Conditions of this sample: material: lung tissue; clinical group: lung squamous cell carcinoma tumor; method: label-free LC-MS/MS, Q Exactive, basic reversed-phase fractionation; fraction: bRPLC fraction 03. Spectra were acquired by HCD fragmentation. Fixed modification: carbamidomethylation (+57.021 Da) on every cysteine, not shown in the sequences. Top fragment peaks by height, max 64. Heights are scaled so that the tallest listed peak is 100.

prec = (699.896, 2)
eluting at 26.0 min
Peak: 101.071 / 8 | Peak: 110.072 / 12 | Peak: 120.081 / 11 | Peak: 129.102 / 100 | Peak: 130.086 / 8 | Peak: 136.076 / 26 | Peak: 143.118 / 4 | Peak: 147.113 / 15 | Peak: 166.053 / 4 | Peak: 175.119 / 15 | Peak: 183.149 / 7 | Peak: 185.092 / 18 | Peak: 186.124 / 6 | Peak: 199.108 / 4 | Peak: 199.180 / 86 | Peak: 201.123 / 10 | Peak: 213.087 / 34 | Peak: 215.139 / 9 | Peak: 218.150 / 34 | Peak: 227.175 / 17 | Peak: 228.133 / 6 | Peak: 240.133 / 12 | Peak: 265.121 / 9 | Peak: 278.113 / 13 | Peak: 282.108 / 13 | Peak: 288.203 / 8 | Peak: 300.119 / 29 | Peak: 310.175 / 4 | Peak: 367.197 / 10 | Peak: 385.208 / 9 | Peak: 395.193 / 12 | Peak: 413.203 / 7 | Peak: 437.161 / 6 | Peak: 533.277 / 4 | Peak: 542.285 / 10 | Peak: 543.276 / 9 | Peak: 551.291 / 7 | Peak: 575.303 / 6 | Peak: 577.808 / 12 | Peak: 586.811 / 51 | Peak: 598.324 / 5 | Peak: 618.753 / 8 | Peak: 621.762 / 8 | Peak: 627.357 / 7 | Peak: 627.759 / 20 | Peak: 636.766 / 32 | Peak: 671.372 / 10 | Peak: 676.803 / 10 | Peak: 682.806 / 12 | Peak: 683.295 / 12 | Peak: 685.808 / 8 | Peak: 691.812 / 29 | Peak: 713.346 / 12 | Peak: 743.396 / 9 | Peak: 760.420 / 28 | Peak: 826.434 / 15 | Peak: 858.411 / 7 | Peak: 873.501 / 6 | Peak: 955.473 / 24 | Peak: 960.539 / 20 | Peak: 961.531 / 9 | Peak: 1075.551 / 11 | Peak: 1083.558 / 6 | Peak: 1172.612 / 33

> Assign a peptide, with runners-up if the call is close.
LIPDSIGKDIEKA - almost certain, 99%

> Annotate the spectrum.
199.18,a2
201.12,y2-NH3
218.15,y2
227.18,b2
282.11,int PDS-H2O
300.12,int PDS
413.20,int IPDS
575.30,y5
577.81,y11-H2O(2+)
586.81,y11(2+)
743.40,y7-NH3
760.42,y7
873.50,y8
960.54,y9
1172.61,y11

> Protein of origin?
Small ribosomal subunit protein eS1 (RPS3A, P61247), residues 188 to 200.

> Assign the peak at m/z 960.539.
What appears at m/z 960.539 is y9, namely the last 9 residues (SIGKDIEKA), charge 1+.